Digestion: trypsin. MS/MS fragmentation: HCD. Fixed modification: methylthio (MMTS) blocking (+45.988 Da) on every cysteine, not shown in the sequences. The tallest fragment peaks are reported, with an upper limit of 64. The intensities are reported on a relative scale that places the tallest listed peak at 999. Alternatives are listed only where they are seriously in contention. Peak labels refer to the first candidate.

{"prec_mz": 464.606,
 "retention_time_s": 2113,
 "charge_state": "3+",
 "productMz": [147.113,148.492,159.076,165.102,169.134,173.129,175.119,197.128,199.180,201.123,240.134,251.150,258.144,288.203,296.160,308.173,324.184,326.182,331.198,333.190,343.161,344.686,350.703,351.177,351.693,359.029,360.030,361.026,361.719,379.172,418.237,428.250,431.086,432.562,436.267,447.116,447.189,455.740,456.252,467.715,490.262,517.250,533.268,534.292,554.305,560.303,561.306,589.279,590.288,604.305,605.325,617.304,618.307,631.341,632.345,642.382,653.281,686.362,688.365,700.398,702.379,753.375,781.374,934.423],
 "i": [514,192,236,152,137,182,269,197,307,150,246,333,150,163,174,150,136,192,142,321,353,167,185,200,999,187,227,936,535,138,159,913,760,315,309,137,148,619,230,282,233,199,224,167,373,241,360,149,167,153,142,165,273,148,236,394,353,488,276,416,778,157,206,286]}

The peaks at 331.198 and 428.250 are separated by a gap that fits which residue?
A gap of 97.052 fits proline (P), residue mass 97.053.

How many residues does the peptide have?
Residues: 13.

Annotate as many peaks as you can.
y4 = 428.250; y1 = 147.113; y6 = 642.382; b5 = 554.305; b6²⁺ = 326.182; y3 = 331.198

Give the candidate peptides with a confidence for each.
RPGKDPVTLPPSK
Conf.: 0.99

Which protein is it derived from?
Leucine-rich repeat and WD repeat-containing protein 1 (LRWD1, Q8BUI3), residues 234 to 246.

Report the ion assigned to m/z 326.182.
The ion b6²⁺ accounts for m/z 326.182: the first 6 residues (RPGKDP), charge 2+.